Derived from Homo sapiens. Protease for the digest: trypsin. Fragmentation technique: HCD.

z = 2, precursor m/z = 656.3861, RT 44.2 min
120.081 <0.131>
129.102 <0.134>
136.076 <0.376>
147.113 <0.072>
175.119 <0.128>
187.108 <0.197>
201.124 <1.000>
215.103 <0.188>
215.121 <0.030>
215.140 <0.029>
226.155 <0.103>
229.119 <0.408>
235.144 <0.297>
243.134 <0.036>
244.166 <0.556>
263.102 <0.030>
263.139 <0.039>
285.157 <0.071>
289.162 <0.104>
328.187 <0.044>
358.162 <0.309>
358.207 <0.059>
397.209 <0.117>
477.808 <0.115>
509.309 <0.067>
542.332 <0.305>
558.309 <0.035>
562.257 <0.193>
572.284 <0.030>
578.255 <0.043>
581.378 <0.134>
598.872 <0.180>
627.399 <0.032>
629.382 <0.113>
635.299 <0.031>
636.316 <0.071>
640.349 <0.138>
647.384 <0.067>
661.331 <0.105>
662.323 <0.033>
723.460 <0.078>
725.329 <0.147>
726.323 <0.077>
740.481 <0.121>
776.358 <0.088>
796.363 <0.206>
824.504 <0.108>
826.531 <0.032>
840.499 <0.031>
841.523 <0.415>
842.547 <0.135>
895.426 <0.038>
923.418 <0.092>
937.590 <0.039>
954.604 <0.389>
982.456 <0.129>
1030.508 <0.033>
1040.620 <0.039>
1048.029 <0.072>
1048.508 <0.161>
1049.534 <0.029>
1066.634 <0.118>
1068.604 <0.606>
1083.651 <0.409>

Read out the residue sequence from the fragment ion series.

The 2+ precursor ion, m/z 656.3861, has neutral mass 1310.758 Da.

Series: y; read from: C-terminus; start: water plus a proton (19.018):
y1 147.113: +128.095 = K
y2 244.166: +97.053 = P
y3 358.207: +114.041 = N
y5 627.399: +269.192 = tentatively L/I + R, order unknown
y6 740.481: +113.082 = L/I
y7 841.523: +101.042 = T
y8 954.604: +113.081 = L/I
y9 1083.651: +129.047 = E
Step from the final y ion to the whole peptide (MH+): 228.11 = tentatively D + L/I, or E + V, order unknown

b ions, from the N-terminus, starting at a proton (1.007):
b2 229.119: +228.112 = tentatively D + L/I, or E + V, or M + P, order unknown
b3 358.162: +129.043 = E
b5 572.284: +214.122 = tentatively L/I + T, order unknown
b(n) 1068.604: +496.320 = an open gap
From the last b ion to the whole peptide (MH+, less water): 225.15 = tentatively K + P, order unknown

So far the sequence reads <228.112>ELTL<269.192>NPK, with masses in place of the unread parts. L = Leu or Ile.

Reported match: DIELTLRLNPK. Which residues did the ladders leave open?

Gap 228.112 -> DI (228.111)
Gap 269.192 -> RL (269.185)
Whole peptide: calculated 1310.756 Da, measured 1310.758.

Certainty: 99%
Peaks accounted for: y1-H2O = 129.102; y1 = 147.113; a2 = 201.124; internal LT = 215.140; y2-H2O = 226.155; b2 = 229.119; internal IE = 243.134; y2 = 244.166; b3 = 358.162; y3 = 358.207; y8^2 = 477.808; y9^2 = 542.332; b5 = 572.284; y10^2 = 598.872; y5 = 627.399; parent-H2O^2 = 647.384; y6-NH3 = 723.460; y6 = 740.481; y7-NH3 = 824.504; y7 = 841.523; y8-NH3 = 937.590; y8 = 954.604; y9-NH3 = 1066.634; b9 = 1068.604; y9 = 1083.651